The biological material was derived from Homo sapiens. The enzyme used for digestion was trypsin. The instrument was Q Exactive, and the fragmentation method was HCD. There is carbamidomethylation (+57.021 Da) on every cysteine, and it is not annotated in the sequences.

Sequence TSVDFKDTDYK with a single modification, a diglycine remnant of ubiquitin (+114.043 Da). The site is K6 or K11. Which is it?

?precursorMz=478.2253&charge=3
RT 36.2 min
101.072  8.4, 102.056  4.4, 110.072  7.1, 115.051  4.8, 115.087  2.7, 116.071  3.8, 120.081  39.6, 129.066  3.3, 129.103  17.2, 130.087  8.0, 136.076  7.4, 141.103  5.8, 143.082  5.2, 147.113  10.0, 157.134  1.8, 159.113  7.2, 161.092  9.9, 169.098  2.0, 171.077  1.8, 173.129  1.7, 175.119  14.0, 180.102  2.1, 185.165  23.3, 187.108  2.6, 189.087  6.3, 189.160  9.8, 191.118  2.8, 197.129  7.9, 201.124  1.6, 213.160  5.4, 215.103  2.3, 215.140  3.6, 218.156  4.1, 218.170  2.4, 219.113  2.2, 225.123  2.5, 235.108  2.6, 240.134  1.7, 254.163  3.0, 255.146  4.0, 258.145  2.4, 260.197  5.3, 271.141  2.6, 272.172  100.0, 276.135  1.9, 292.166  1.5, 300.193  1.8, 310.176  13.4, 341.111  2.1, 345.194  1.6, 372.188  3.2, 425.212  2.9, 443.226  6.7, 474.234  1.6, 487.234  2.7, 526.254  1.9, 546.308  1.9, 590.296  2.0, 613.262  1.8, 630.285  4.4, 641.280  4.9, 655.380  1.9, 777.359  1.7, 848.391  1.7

K6 is the site: TSVDFK(gg)DTDYK. K6 accounts for y1 at 147.113, y2 at 310.176 and y5 at 641.280, which K11 cannot do.

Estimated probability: 0.99
Fragment assignments: 120.081 is immonium F; 129.103 is y1-H2O; 130.087 is y1-NH3; 136.076 is immonium Y; 147.113 is y1; 161.092 is a2; 171.077 is b2-H2O; 189.087 is b2; 292.166 is y2-H2O; 310.176 is y2; 526.254 is y4; 641.280 is y5